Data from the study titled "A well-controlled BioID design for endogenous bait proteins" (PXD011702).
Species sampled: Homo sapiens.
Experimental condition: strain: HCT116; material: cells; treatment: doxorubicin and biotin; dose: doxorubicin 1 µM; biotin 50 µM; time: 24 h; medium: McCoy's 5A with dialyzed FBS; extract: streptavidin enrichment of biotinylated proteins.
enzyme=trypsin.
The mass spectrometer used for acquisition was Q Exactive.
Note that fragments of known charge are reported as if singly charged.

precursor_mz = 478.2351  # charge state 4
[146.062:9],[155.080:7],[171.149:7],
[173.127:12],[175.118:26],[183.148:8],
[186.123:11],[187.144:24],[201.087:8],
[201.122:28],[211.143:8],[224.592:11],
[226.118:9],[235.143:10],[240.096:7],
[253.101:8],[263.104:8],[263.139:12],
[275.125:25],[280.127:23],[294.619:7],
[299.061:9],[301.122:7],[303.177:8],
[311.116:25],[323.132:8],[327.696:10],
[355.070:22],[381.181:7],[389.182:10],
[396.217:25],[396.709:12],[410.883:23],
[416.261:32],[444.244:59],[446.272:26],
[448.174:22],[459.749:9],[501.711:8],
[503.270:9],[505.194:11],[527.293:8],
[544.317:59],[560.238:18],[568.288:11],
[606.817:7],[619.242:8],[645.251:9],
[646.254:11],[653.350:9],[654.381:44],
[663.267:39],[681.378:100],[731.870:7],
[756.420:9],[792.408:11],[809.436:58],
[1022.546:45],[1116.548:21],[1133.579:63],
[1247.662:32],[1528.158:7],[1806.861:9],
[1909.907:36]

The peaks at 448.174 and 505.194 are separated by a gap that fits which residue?
Observed difference: 57.020. Matching residue: glycine (G). Residue mass: 57.021.

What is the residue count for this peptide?
16 residues.

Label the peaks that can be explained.
146.062,a1
155.080,int GP
175.118,y1
224.592,b3++
226.118,int PQ
253.101,b4++
275.125,int HH
294.619,b5-H2O++
303.177,y2
311.116,b2
323.132,b6-H2O++
396.709,y6-NH3++
416.261,y3
448.174,b3
501.711,b9++
503.270,y8-NH3++
505.194,b4
527.293,y4-NH3
544.317,y4
645.251,b6-H2O
663.267,b6
681.378,y5
731.870,y13++
792.408,y6-NH3
809.436,y6
1022.546,y8
1133.579,y9-NH3
1247.662,y10
1909.907,precursor

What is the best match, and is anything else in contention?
{"[Acetyl]-MHHGTGPQNVQHQLQR": "99%"}

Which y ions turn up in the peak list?
y1, y2, y3, y4, y5, y6, y8, y10 and y13.

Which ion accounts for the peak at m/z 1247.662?
That's y10 at m/z 1247.662, in other words the last 10 residues (PQNVQHQLQR), charge 1+.

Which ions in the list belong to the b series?
b2, b3, b4, b6 and b9.